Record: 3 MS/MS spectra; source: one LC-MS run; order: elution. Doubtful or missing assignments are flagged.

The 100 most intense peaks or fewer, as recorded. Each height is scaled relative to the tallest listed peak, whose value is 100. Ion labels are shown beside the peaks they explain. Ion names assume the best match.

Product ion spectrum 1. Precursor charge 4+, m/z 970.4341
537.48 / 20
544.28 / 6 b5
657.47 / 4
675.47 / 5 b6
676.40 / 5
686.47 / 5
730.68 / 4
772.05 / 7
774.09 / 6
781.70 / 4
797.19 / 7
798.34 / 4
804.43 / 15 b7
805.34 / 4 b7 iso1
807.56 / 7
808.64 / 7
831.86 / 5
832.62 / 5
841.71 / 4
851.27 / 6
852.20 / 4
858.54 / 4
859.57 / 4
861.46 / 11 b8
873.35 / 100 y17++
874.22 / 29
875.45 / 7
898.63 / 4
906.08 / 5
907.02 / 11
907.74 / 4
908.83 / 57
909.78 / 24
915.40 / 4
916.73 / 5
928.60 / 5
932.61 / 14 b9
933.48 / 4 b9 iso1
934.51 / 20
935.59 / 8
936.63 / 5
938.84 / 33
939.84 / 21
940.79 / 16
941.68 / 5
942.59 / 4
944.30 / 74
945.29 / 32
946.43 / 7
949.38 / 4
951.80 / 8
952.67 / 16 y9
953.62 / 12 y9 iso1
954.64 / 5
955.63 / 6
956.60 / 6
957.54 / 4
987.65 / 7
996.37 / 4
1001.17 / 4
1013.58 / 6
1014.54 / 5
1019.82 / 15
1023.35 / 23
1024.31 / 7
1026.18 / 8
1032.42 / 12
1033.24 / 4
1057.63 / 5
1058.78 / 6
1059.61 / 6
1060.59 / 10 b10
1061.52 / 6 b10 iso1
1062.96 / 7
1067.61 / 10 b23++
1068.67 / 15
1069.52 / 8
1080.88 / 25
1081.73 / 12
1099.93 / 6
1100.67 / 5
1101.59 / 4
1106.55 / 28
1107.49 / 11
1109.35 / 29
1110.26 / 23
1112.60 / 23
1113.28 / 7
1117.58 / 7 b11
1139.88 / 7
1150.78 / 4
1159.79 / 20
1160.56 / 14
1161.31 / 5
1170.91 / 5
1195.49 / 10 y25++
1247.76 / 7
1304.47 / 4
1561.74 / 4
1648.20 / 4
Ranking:
  AEDEVMEGAQGGEDAATGDSAAAPAAEEPQAPAEN[Deamidated]APKPK (prob. 40%)
  AEDEVMEGAQGGEDAATGDSAAAPAAEEPQ[Deamidated]APAENAPKPK (prob. 20%)
  AEDEVMEGAQ[Deamidated]GGEDAATGDSAAAPAAEEPQAPAENAPKPK (prob. 10%)
  none of these (prob. 30%)
Same sequence; the site is what is uncertain.

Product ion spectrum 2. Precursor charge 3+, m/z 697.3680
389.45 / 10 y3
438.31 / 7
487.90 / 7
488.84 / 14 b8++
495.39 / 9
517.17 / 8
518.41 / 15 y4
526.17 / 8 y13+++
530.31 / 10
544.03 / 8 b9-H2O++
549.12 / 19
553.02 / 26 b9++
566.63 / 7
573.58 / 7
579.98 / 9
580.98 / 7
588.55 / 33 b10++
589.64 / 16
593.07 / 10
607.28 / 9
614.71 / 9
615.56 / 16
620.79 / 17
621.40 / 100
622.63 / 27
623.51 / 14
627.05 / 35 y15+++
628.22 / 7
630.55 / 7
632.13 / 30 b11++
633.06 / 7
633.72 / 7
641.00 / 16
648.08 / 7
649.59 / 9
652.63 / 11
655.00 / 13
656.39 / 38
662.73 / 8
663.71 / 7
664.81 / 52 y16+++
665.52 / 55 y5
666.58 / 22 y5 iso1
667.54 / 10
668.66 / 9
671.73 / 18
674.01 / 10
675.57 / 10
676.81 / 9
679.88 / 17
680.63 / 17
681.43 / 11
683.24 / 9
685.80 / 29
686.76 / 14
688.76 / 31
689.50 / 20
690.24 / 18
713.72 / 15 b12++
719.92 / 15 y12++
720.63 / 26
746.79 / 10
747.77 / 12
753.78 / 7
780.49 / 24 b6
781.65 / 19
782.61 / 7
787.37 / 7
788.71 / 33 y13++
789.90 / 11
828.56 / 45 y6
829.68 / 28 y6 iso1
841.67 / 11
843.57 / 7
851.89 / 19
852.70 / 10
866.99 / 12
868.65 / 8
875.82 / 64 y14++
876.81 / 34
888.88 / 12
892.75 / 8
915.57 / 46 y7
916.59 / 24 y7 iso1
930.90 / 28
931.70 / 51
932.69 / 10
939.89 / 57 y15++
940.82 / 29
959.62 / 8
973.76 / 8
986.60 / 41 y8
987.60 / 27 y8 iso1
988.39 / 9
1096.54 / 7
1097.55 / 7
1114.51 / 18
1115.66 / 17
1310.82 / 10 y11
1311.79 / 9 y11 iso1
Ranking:
  VLQC[Propionamide]HKPVQASYFETLR (prob. 90%)
Monoisotopic mass: 2089.0779 Da
Backbone bonds with an ion: 13 of 16

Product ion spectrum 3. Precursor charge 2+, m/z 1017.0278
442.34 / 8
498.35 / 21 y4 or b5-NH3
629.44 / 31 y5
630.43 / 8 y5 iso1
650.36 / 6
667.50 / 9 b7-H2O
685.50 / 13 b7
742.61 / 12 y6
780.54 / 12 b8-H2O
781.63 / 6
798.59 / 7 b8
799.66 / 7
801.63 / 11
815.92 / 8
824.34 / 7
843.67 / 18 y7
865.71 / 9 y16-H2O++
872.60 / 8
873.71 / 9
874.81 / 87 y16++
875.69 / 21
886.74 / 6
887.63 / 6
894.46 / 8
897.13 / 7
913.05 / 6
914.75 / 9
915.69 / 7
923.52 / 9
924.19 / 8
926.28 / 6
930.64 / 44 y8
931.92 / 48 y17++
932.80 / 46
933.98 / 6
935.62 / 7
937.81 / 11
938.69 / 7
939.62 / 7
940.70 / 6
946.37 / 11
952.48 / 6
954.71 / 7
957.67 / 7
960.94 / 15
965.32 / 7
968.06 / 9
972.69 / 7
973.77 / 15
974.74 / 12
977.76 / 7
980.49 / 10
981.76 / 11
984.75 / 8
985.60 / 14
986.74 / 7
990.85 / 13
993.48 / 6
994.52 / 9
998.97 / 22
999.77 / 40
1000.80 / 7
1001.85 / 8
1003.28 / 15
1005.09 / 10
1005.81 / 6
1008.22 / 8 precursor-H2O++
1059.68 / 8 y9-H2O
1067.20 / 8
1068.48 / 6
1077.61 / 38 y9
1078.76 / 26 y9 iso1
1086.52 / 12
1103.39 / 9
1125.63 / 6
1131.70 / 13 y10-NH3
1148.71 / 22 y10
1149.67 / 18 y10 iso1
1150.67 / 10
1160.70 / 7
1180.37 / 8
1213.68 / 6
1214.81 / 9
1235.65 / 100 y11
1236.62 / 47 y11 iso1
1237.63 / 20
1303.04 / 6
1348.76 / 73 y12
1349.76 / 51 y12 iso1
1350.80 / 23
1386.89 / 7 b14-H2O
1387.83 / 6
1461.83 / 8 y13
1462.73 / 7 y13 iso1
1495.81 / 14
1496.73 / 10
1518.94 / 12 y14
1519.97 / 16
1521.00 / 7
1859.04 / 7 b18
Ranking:
  LGN[Deamidated]TQGIISAFSTIMSVHR (prob. 40%)
  LGNTQ[Deamidated]GIISAFSTIMSVHR (prob. 40%)
  none of these (prob. 20%)
Same sequence; the site is what is uncertain.

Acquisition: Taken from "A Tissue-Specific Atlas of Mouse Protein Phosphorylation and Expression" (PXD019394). Sampled organism(s): Mus musculus. Part of a tissue atlas of mouse protein expression and phosphorylation across nine tissues. These runs hold brain protein expression profiled by GeLC-MS, with 12 gel slices, and testis phosphoproteome profiled by SCX fractionation and IMAC enrichment, with 12 fractions each injected twice. Recorded for this sample: run type: fraction series; material: brain; extract: whole proteome, in-gel tryptic digest; fraction: 11. The peptides come from proteins digested with trypsin. The instrument in this experiment was LTQ Orbitrap; ions were fragmented by CID. Fragments were measured at unit resolution, so match them within 0.5 m/z.